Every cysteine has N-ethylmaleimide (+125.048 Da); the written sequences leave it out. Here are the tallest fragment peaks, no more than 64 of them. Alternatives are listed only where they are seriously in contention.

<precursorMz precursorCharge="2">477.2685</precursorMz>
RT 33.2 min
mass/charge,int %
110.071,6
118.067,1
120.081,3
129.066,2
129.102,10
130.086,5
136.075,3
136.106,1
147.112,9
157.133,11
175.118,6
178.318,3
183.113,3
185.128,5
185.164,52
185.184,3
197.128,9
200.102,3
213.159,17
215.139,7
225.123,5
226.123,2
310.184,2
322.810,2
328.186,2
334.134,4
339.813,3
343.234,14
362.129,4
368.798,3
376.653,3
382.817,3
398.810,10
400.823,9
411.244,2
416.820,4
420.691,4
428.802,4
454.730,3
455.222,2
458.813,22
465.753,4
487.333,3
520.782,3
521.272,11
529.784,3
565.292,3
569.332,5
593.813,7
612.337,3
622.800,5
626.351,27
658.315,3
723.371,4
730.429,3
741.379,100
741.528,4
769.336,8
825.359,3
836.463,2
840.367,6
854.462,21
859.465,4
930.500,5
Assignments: 129.10 -> y1-H2O, 130.09 -> y1-NH3, 147.11 -> y1, 185.16 -> a2, 197.13 -> int(PV), 213.16 -> b2, 328.19 -> b3, 343.23 -> y3, 569.33 -> y5, 626.35 -> y6, 723.37 -> y7-H2O, 741.38 -> y7, 854.46 -> y8
Best match: VLDGPEPVK [very strong]
Modifications: none; Theoretical neutral mass: 952.5229 Da; Precursor mass error: -0.5 ppm; Backbone bonds with an ion: 6 of 8

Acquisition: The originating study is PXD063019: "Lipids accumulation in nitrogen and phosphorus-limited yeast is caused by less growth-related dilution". Species in the dataset: Yarrowia lipolytica and Rhodotorula toruloides. Protein cleavage by trypsin. Tandem mass spectra were obtained by HCD.